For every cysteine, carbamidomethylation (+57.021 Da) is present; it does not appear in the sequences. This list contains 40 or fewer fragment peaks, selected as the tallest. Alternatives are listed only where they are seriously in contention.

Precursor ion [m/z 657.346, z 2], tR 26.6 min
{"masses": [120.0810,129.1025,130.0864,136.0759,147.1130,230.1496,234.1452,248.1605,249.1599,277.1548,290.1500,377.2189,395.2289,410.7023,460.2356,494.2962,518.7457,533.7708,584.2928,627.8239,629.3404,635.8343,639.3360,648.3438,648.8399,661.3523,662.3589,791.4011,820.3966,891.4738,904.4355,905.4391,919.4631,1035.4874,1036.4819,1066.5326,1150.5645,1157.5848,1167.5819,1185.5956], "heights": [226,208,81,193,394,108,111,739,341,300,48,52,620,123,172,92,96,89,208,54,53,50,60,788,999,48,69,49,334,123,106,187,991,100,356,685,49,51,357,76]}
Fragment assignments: 147.11 = y1 +K, 248.16 = y2 +T, 395.23 = y3 +F, 494.30 = y4 +V, 1157.58 = y10, 820.40 = b7, 410.70 = b7 2+, 919.46 = b8 +V, 460.24 = b8 2+, 1066.53 = b9 +F, 533.77 = b9 2+, 1167.58 = b10 +T, 584.29 = b10 2+, 129.10 = y1-H2O, 130.09 = y1-NH3, 230.15 = y2-H2O, 377.22 = y3-H2O, 1150.56 = b10-NH3, 891.47 = a8, 648.34 = p-H2O 2+, 648.84 = p-NH3 2+, 120.08 = Imm-F, 136.08 = Imm-Y
ID: RLSGNEYVFTK (confidence 99%)
Formula: C59H92N16O18
Monoisotopic mass: 1312.6776 Da
Intensity explained: 79%
Neutral mass: 1312.677 Da
Residues whose order the peaks leave open: L2-Y7

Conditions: Experimental condition: run type: standard. Fragmentation by HCD. Material: synthetic peptides.